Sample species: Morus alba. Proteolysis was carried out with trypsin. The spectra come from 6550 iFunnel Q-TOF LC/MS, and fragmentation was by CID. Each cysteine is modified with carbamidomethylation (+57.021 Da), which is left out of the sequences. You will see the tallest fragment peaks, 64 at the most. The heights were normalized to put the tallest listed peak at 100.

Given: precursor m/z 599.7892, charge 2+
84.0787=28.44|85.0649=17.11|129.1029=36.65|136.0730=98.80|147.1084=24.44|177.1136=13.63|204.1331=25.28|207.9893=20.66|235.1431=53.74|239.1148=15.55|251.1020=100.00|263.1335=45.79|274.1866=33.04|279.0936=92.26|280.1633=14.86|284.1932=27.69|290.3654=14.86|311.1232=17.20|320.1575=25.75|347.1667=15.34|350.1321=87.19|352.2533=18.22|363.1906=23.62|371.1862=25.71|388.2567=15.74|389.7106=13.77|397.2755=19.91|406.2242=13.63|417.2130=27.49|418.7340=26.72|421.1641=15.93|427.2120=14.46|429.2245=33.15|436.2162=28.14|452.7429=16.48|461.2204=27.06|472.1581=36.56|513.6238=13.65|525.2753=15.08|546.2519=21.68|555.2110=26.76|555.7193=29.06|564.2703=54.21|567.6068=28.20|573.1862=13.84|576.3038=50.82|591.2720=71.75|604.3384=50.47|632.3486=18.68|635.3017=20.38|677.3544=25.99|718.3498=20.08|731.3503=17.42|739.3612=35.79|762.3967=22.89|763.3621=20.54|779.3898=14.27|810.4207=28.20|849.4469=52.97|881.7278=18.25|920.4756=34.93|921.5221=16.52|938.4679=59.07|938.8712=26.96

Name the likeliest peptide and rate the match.
DYAATLQSSSR
Conf.: 0.99
Lower-ranked matches: nothing close

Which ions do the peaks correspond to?
y4 436.22, y5 564.27, y6 677.35, y7²⁺ 389.71, y8 849.45, y9 920.48, b2 279.09, b3 350.13, b4 421.16, b6 635.30, b7 763.36, a2 251.10, prec-NH3²⁺ 591.27, immonium Y 136.07

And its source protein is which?
1-deoxy-D-xylulose-5-phosphate reductoisomerase (DXR, A0A1D8KVV4), residues 455 to 465 (shared; other genes: 2).

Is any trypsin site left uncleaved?
No, none.